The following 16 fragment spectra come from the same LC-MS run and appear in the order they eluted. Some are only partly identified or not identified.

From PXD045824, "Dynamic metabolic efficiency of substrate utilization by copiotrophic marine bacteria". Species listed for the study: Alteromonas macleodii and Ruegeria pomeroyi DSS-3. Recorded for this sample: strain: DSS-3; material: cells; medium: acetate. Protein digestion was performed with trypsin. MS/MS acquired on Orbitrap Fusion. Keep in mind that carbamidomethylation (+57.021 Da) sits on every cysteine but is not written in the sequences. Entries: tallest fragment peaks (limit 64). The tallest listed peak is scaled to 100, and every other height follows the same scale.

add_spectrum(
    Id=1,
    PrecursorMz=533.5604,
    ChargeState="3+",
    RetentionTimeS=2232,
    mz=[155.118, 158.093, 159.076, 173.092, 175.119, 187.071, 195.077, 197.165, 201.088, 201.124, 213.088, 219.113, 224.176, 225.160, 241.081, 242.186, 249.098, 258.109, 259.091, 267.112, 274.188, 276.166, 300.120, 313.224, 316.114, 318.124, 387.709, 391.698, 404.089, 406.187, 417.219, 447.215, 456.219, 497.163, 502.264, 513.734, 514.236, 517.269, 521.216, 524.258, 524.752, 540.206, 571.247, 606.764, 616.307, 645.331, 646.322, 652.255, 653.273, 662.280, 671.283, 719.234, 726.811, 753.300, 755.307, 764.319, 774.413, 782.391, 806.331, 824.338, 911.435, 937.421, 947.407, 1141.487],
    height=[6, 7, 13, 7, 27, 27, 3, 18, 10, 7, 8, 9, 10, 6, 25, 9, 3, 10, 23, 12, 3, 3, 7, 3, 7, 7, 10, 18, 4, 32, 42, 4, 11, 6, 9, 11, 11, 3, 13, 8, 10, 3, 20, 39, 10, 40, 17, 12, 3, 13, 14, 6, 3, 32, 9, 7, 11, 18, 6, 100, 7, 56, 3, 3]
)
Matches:
1. AGEEADDEHLDGGQR, 0.99
Mass error: -0.7 ppm
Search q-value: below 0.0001
Peak labels: [(417.219, "y4"), (645.331, "y6"), (606.764, "y11(2+)"), (175.119, "y1"), (571.247, "y10(2+)"), (782.391, "y7"), (391.698, "y7(2+)"), (671.283, "y12(2+)"), (662.280, "y12-H2O(2+)"), (514.236, "y5-H2O"), (513.734, "y9(2+)"), (456.219, "y8(2+)"), (258.109, "b3"), (755.307, "y14-H2O(2+)"), (911.435, "y8"), (316.114, "internal GEE"), (764.319, "y14(2+)"), (158.093, "y1-NH3"), (497.163, "internal DDEH"), (447.215, "y8-H2O(2+)"), (1141.487, "y10")]
Likely also present: KLATMDACR [z=2] - b2 242.186, b3 313.224, y3 406.187, y4 521.216, y5 652.255, y6 753.300, y7 824.338, y8 937.421

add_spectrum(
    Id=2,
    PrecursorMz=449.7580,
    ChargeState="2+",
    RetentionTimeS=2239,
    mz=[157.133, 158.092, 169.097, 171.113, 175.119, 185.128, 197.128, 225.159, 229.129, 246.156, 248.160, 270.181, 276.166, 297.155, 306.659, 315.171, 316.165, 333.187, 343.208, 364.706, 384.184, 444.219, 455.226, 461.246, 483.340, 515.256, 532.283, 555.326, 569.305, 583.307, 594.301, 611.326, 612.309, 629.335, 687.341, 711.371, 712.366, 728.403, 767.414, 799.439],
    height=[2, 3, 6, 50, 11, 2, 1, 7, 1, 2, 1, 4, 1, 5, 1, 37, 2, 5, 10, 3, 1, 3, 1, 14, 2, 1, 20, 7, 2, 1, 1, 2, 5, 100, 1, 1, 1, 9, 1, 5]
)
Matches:
1. VAVPAQSAR, 0.99
Mass error: -2.0 ppm
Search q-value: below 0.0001
Peak labels: [(629.335, "y6"), (171.113, "b2"), (315.171, "y6(2+)"), (532.283, "y5"), (461.246, "y4"), (175.119, "y1"), (728.403, "y7"), (169.097, "internal PA"), (297.155, "internal PAQ"), (612.309, "y6-NH3"), (333.187, "y3"), (799.439, "y8"), (270.181, "b3"), (364.706, "y7(2+)"), (444.219, "y4-NH3"), (158.092, "y1-NH3"), (246.156, "y2"), (611.326, "y6-H2O"), (384.184, "internal PAQS"), (306.659, "y6-NH3(2+)"), (197.128, "internal VP"), (229.129, "y2-NH3"), (455.226, "internal PAQSA"), (711.371, "y7-NH3"), (515.256, "y5-NH3")]

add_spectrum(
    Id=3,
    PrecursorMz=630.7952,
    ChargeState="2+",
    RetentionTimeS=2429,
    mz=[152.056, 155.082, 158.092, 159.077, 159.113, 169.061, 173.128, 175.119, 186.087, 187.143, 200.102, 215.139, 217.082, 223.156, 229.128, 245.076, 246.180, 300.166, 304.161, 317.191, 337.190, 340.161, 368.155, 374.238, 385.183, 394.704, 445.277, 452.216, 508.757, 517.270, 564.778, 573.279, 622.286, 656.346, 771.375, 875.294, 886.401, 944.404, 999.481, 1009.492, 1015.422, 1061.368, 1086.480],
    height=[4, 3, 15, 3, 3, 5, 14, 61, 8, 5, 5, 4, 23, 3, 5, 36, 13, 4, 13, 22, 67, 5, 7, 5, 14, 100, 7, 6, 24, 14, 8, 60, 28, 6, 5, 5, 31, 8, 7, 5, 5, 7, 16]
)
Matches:
1. DEIDDRAEAAR, 0.99
Mass error: +1.3 ppm
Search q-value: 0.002
Peak labels: [(394.704, "y7(2+)"), (337.190, "y6(2+)"), (175.119, "y1"), (573.279, "y10(2+)"), (245.076, "b2"), (886.401, "y8-NH3"), (622.286, "parent-NH3(2+)"), (508.757, "y9(2+)"), (217.082, "a2"), (317.191, "y3"), (158.092, "y1-NH3"), (517.270, "y5"), (944.404, "b8"), (999.481, "y9-NH3"), (452.216, "y8(2+)"), (656.346, "y6-NH3"), (1015.422, "b9"), (771.375, "y7-NH3"), (229.128, "y2-NH3"), (300.166, "y3-NH3")]

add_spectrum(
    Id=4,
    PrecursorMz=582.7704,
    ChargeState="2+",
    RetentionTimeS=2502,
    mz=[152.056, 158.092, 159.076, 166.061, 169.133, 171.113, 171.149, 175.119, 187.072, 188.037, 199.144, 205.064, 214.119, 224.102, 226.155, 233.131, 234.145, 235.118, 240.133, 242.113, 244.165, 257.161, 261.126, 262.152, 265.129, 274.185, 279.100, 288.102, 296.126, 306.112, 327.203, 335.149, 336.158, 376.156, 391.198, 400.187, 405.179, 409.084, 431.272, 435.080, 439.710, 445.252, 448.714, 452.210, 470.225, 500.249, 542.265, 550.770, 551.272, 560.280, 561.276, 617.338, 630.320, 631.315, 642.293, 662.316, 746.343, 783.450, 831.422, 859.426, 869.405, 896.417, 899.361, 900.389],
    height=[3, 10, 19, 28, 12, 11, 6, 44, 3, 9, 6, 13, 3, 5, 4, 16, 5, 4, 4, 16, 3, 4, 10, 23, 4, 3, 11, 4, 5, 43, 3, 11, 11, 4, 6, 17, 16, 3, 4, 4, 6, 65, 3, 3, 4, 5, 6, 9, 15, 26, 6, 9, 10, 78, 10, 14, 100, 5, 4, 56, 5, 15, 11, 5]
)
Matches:
1. TGM[Oxidation]LDADGNVR, 0.99
Mass error: +1.9 ppm
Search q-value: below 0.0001
Peak labels: [(746.343, "y7"), (631.315, "y6"), (445.252, "y4"), (859.426, "y8"), (175.119, "y1"), (306.112, "b3"), (560.280, "y5"), (159.076, "b2"), (242.113, "b3-CH4SO"), (233.131, "internal M[Oxidation]L-CO"), (205.064, "internal GM[Oxidation]"), (158.092, "y1-NH3"), (261.126, "internal M[Oxidation]L"), (550.770, "parent-CH4SO(2+)"), (542.265, "y5-H2O"), (470.225, "b5-CH4SO"), (376.156, "internal M[Oxidation]LD"), (288.102, "b3-H2O"), (257.161, "y2-NH3"), (214.119, "internal NV"), (187.072, "internal DA"), (274.185, "y2")]

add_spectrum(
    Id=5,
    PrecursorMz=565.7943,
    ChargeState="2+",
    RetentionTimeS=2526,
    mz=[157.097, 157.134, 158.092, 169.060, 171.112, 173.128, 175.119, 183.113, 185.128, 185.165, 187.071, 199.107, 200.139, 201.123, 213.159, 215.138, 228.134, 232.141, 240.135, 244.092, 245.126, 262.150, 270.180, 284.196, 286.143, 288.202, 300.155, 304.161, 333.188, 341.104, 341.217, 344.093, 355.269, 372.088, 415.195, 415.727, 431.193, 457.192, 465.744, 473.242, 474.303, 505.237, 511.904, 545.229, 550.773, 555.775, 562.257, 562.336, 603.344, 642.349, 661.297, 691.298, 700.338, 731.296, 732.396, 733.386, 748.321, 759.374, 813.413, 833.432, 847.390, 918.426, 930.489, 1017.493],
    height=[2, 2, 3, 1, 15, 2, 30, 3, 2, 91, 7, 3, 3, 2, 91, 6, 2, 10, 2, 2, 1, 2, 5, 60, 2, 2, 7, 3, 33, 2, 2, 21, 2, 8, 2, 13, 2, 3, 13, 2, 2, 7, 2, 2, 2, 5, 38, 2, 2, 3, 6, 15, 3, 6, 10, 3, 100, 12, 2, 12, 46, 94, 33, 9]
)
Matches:
1. IVAVGEGGDASR, 0.99
Mass error: +1.1 ppm
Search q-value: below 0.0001
Peak labels: [(748.321, "y8"), (918.426, "y10"), (185.165, "a2"), (213.159, "b2"), (284.196, "b3"), (847.390, "y9"), (562.257, "y6"), (333.188, "y3"), (175.119, "y1"), (171.112, "internal VA"), (691.298, "y7"), (1017.493, "y11"), (187.071, "internal GE"), (505.237, "y5"), (731.296, "y8-NH3"), (270.180, "internal VAV"), (158.092, "y1-NH3"), (157.097, "internal VG"), (545.229, "y6-NH3"), (228.134, "internal AVG"), (415.195, "y9-H2O(2+)"), (244.092, "internal GEG"), (262.150, "y2"), (169.060, "internal GE-H2O"), (245.126, "y2-NH3")]

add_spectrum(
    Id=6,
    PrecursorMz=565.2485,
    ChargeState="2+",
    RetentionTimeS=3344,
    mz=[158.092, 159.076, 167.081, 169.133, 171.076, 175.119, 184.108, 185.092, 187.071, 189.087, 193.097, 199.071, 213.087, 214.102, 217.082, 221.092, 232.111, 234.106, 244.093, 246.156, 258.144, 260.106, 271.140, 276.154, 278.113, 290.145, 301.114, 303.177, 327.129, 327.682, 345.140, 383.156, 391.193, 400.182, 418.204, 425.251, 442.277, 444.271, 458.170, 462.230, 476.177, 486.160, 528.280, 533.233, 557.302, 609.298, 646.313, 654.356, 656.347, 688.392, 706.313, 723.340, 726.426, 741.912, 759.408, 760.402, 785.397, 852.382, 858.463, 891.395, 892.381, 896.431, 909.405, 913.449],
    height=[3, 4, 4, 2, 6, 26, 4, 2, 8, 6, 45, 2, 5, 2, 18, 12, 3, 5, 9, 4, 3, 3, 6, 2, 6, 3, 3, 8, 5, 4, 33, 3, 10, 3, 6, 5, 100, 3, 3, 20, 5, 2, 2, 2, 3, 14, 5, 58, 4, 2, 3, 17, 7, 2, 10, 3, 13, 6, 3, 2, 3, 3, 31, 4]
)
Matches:
1. GYGENFATDR, 0.99
Mass error: -1.0 ppm
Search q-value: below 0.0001
Peak labels: [(193.097, "a2"), (909.405, "y8"), (175.119, "y1"), (462.230, "y4"), (723.340, "y6"), (609.298, "y5"), (221.092, "b2"), (391.193, "y3"), (278.113, "b3"), (852.382, "y7"), (706.313, "y6-NH3"), (158.092, "y1-NH3"), (301.114, "internal GEN"), (892.381, "y8-NH3"), (290.145, "y2"), (260.106, "b3-H2O"), (891.395, "y8-H2O")]

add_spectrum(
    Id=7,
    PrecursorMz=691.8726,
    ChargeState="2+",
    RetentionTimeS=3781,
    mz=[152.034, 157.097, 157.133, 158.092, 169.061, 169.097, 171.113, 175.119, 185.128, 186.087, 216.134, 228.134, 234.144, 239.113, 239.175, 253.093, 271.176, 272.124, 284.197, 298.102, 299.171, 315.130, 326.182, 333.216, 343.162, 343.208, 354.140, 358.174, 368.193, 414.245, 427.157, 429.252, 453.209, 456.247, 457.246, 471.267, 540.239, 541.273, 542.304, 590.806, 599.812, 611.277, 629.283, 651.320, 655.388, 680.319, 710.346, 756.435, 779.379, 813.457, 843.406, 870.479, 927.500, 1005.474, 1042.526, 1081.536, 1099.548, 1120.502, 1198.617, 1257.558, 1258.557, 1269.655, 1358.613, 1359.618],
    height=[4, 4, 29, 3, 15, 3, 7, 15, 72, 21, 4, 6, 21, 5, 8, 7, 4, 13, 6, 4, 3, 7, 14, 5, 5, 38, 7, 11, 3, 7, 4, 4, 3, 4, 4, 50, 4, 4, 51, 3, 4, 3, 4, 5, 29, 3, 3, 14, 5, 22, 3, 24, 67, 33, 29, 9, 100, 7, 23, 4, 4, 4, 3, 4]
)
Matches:
1. LAVGDGGGTLAGAPAR, 0.99
Mass error: -0.5 ppm
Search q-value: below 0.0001
Peak labels: [(1099.548, "y13"), (185.128, "b2"), (927.500, "y11"), (542.304, "y6"), (471.267, "y5"), (343.208, "y3"), (655.388, "y7"), (1042.526, "y12"), (157.133, "a2"), (870.479, "y10"), (1198.617, "y14"), (813.457, "y9"), (175.119, "y1"), (756.435, "y8"), (326.182, "y3-NH3"), (272.124, "internal VGD"), (1081.536, "y13-H2O"), (414.245, "y4"), (171.113, "internal AV"), (228.134, "internal AVG"), (284.197, "b3"), (343.162, "internal AVGD"), (157.097, "internal VG"), (599.812, "y14(2+)"), (1269.655, "y15"), (541.273, "y13-H2O(2+)"), (456.247, "b5"), (158.092, "y1-NH3"), (590.806, "y14-H2O(2+)"), (710.346, "b9-H2O"), (169.097, "internal AP")]
Likely also present: GQEAGGIVTHDPEQGFNSAR [z=3] - b2 186.087, b3 315.130, y6 651.320, y7 779.379, y9 1005.474, y10 1120.502, y11 1257.558, y12 1358.613

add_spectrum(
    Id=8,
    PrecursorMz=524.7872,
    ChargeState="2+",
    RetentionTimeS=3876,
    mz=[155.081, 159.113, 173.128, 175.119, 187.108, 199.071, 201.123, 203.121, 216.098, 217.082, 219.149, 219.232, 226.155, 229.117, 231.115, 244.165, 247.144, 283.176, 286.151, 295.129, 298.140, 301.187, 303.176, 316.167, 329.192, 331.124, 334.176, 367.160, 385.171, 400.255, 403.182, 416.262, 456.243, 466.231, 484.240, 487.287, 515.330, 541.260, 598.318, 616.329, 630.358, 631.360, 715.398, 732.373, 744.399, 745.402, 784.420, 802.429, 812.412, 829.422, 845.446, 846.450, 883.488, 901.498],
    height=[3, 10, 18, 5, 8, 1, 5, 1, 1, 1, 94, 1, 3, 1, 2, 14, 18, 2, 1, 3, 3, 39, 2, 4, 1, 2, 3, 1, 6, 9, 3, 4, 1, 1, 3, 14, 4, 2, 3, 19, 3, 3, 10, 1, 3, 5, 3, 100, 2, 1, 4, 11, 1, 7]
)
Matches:
1. FVSVESVGPK, 0.99
Mass error: -0.2 ppm
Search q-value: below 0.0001
Peak labels: [(802.429, "y8"), (219.149, "a2"), (301.187, "y3"), (616.329, "y6"), (247.144, "b2"), (244.165, "y2"), (487.287, "y5"), (715.398, "y7"), (159.113, "internal VS-CO"), (400.255, "y4"), (187.108, "internal VS"), (901.498, "y9"), (201.123, "internal VE-CO"), (316.167, "b3-H2O"), (226.155, "y2-H2O"), (403.182, "internal SVES"), (784.420, "y8-H2O"), (598.318, "y6-H2O"), (334.176, "b3"), (155.081, "internal GP"), (283.176, "y3-H2O"), (199.071, "internal ES-H2O"), (883.488, "y9-H2O"), (229.117, "internal VE"), (217.082, "internal ES")]

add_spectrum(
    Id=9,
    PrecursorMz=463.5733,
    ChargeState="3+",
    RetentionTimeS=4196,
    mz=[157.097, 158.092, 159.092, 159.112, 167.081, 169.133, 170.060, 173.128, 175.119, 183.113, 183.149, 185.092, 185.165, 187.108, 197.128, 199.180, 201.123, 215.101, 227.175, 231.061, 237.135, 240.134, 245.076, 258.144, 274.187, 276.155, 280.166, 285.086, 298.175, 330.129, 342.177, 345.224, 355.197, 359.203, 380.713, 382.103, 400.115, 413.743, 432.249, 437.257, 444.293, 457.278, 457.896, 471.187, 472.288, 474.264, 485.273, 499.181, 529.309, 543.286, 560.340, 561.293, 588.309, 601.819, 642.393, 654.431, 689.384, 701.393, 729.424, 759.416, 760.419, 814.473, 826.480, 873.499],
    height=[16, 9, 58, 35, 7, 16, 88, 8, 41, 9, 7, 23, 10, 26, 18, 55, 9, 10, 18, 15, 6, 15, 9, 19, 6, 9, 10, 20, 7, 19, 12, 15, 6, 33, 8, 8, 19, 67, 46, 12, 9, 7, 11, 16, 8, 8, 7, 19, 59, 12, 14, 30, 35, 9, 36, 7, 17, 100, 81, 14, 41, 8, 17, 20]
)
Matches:
1. WDDVLAEKGVEK, 0.99
Mass error: -0.2 ppm
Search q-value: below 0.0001
Peak labels: [(159.092, "W immonium"), (432.249, "y4"), (760.419, "y7"), (873.499, "y8"), (258.144, "y2-H2O"), (689.384, "y6"), (560.340, "y5"), (437.257, "y8(2+)"), (457.896, "parent-NH3(3+)"), (276.155, "y2"), (601.819, "y11(2+)"), (380.713, "y7(2+)")]
Likely also present: VPSLGIPSR [z=2] - y1 175.119, b2 197.128, y3 359.203, y4 472.288, y5 529.309, y6 642.393, y7 729.424, y8 826.480

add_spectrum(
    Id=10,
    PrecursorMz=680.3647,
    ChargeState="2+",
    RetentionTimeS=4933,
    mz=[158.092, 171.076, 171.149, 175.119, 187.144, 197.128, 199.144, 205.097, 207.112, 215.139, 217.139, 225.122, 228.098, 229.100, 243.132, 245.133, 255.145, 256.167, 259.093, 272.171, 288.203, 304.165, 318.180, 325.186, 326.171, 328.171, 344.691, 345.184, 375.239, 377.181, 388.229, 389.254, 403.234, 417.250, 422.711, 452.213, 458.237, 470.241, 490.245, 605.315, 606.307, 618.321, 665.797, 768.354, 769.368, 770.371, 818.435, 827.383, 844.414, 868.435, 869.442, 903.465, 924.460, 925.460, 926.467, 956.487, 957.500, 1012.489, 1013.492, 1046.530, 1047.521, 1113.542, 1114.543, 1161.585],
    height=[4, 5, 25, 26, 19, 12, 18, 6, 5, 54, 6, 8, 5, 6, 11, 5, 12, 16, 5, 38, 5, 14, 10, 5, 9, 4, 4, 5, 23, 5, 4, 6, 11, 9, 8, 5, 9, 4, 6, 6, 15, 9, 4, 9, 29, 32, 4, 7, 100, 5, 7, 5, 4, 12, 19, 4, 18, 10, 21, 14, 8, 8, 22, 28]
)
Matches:
1. VVGFIPETEVNR, 0.99
Mass error: -3.4 ppm
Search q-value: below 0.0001
Peak labels: [(844.414, "y7"), (1161.585, "y10"), (175.119, "y1"), (171.149, "a2"), (375.239, "a4"), (199.144, "b2"), (957.500, "y8"), (256.167, "b3"), (304.165, "internal VGF"), (403.234, "b4"), (318.180, "internal GFI"), (618.321, "y5"), (417.250, "internal VGFI"), (422.711, "y7(2+)"), (827.383, "y7-NH3"), (388.229, "y3"), (158.092, "y1-NH3")]

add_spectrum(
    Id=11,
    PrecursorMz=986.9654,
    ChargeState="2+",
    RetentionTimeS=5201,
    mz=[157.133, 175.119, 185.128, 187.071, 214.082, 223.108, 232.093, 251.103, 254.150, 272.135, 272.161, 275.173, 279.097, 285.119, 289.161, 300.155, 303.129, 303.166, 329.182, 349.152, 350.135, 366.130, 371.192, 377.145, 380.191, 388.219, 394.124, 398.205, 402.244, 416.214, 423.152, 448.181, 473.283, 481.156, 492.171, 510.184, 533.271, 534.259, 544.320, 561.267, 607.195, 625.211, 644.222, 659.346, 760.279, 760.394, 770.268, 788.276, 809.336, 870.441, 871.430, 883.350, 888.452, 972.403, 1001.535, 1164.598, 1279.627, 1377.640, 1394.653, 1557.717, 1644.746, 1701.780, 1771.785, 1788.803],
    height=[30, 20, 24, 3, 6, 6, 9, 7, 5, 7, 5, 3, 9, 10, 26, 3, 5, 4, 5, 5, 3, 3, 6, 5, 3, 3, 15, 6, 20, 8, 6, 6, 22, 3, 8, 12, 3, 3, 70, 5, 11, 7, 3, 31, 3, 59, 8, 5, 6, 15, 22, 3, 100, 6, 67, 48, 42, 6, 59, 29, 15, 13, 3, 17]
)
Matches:
1. ALSGSYDDYIQTDAAINR, 0.99
Mass error: -0.6 ppm
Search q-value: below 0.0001
Peak labels: [(888.452, "y8"), (544.320, "y5"), (1001.535, "y9"), (1394.653, "y12"), (760.394, "y7"), (1164.598, "y10"), (1279.627, "y11"), (659.346, "y6"), (157.133, "a2"), (1557.717, "y13"), (289.161, "y2"), (185.128, "b2"), (473.283, "y4"), (871.430, "y8-NH3"), (175.119, "y1"), (402.244, "y3"), (1788.803, "y16"), (394.124, "internal YDD"), (1644.746, "y14"), (870.441, "y8-H2O"), (1701.780, "y15"), (232.093, "internal SGS"), (279.097, "internal YD"), (416.214, "b5"), (251.103, "internal SY"), (272.135, "y2-NH3"), (398.205, "b5-H2O"), (809.336, "b8"), (214.082, "internal SGS-H2O"), (371.192, "internal DAAI"), (423.152, "internal GSYD"), (223.108, "internal SY-CO"), (272.161, "b3"), (329.182, "b4"), (561.267, "b6-H2O"), (254.150, "b3-H2O"), (388.219, "a5"), (366.130, "internal SYD"), (187.071, "internal DA"), (481.156, "internal SYDD"), (1771.785, "y16-NH3")]

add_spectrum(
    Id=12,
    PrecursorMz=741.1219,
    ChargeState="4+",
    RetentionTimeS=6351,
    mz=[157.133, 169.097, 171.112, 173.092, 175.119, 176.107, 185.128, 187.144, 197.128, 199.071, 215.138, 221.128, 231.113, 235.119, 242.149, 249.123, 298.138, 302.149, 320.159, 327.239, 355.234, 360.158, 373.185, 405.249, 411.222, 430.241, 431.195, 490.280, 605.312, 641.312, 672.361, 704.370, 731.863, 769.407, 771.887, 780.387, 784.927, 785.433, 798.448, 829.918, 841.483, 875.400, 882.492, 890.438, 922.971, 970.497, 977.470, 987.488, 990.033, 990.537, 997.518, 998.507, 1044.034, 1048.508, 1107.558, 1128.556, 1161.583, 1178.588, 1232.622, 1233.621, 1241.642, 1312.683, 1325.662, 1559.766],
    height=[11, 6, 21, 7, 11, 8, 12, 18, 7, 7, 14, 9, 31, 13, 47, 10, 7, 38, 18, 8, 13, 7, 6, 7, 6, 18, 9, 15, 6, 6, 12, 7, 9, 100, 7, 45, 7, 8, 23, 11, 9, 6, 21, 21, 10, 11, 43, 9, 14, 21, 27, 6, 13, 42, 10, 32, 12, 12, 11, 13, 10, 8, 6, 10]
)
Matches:
1. ITGTDSNSVLESVVPHFAHGDGPTLPSAR, 0.99
Mass error: -1.5 ppm
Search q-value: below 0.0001
Peak labels: [(780.387, "y15(2+)"), (1128.556, "y22-NH3(2+)"), (798.448, "y8"), (430.241, "y4"), (187.144, "a2"), (215.138, "b2"), (1044.034, "y20(2+)"), (1161.583, "y12-NH3"), (1178.588, "y12"), (829.918, "y16(2+)"), (175.119, "y1"), (970.497, "y10"), (1559.766, "y15"), (922.971, "y18(2+)"), (1107.558, "y11"), (731.863, "y14(2+)"), (987.488, "y19(2+)"), (771.887, "y15-NH3(2+)"), (197.128, "b2-H2O"), (1325.662, "y13"), (875.400, "b9")]
Likely also present: AVALMDLPPGLEEK [z=2] - b2 171.112, b3 242.149, b4 355.234, y7 769.407, y8 882.492, y9 997.518, y11 1241.642, y12 1312.683

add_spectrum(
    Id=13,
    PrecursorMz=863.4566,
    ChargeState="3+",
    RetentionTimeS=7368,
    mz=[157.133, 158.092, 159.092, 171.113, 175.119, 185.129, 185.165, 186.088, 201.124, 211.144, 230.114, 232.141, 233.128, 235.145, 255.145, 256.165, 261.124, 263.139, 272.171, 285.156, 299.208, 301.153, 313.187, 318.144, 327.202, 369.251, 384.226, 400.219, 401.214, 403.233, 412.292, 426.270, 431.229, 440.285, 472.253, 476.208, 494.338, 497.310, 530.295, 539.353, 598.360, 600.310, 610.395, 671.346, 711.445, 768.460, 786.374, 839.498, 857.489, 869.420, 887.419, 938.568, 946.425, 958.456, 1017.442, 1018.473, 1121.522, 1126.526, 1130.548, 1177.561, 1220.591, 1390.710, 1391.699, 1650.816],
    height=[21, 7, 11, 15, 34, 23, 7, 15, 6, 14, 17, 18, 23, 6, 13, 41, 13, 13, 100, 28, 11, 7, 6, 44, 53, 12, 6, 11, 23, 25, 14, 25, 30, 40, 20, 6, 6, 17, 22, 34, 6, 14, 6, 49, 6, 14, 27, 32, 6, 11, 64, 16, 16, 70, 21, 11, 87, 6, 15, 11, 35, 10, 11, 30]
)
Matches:
1. AALALVATGAVPYGIVYATDAQAEPR, 0.90
Mass error: -6.4 ppm
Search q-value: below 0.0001
Peak labels: [(272.171, "y2"), (1121.522, "y10"), (958.456, "y9"), (887.419, "y8"), (327.202, "b4"), (671.346, "y6"), (318.144, "internal PYG"), (256.165, "b3"), (440.285, "b5"), (1220.591, "y11"), (539.353, "b6"), (175.119, "y1"), (839.498, "b10"), (431.229, "internal AVPY"), (1650.816, "y15"), (786.374, "y7"), (401.214, "y3"), (185.129, "internal AL"), (233.128, "internal PY-CO"), (530.295, "internal PYGIV"), (157.133, "internal AL-CO"), (472.253, "y4"), (230.114, "internal ATG"), (938.568, "b11"), (171.113, "internal VA"), (412.292, "a5"), (768.460, "b9"), (600.310, "y5"), (261.124, "internal PY"), (255.145, "y2-NH3"), (263.139, "internal VY"), (369.251, "internal ALAL"), (299.208, "a4"), (869.420, "y8-H2O"), (158.092, "y1-NH3"), (235.145, "internal VY-CO"), (610.395, "b7"), (711.445, "b8")]

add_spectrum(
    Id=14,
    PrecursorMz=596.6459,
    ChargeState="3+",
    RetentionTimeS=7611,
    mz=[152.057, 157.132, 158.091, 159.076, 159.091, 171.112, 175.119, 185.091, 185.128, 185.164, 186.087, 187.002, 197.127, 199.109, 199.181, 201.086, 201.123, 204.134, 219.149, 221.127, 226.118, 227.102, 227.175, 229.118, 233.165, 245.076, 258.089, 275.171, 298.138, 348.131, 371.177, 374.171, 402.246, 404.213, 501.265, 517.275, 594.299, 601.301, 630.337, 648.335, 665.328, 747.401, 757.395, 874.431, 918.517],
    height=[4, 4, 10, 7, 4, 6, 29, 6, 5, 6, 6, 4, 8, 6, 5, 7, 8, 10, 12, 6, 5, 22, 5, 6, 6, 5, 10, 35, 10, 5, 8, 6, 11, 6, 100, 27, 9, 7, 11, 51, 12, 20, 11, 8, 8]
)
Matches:
1. TTTFYSVAGLVFPEAGK, 0.90
Mass error: +1.0 ppm
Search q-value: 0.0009
Peak labels: [(501.265, "y5"), (648.335, "y6"), (275.171, "y3"), (227.102, "internal PE"), (747.401, "y7"), (204.134, "y2"), (298.138, "internal PEA"), (201.086, "internal EA"), (374.171, "internal FPE"), (404.213, "y4"), (185.091, "b2-H2O"), (171.112, "internal VA"), (199.109, "internal PE-CO")]

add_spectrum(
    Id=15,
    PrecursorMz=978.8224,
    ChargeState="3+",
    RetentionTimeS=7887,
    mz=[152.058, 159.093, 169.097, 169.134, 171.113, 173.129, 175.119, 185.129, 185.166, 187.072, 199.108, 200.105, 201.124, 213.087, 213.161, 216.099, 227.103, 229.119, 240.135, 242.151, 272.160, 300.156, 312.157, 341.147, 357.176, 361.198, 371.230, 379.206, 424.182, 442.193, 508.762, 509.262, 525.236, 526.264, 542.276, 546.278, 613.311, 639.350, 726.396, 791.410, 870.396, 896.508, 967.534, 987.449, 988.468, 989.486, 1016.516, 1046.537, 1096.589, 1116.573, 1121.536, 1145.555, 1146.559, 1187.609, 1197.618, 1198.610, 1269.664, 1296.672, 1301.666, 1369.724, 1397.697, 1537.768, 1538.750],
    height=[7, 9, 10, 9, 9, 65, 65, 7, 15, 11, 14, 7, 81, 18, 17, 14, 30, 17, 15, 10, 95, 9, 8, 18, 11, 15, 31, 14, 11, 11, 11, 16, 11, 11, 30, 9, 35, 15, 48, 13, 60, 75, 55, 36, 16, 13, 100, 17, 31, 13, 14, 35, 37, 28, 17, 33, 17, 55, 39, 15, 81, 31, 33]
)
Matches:
1. [Gln->pyro-Glu]-QGGFDTELRPIVTPENTEAGILAYGFR, 0.90
Mass error: -3.6 ppm
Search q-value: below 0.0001
Peak labels: [(1397.697, "b13"), (896.508, "y8"), (175.119, "y1"), (967.534, "y9"), (1296.672, "b12"), (726.396, "y6"), (987.449, "b9"), (613.311, "y5"), (1096.589, "y10"), (1537.768, "y14"), (542.276, "y4"), (341.147, "internal PEN"), (1197.618, "y11"), (361.198, "y3-H2O"), (379.206, "y3"), (442.193, "internal TPEN"), (525.236, "y4-NH3"), (242.151, "internal AGI")]

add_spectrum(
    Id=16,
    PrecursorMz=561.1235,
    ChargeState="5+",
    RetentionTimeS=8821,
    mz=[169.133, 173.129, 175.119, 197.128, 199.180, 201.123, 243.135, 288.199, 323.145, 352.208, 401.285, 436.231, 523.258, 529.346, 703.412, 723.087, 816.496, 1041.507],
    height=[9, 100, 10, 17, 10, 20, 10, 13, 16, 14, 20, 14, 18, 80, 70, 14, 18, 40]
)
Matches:
1. TVNAHIPVVGSVDKVLDQILSQVNKK, 0.60
Peak labels: [(173.129, "a2"), (703.412, "y6"), (201.123, "b2"), (523.258, "b5"), (816.496, "y7"), (197.128, "internal PV"), (323.145, "internal NAH"), (436.231, "internal NAHI"), (352.208, "y6(2+)"), (169.133, "internal PV-CO")]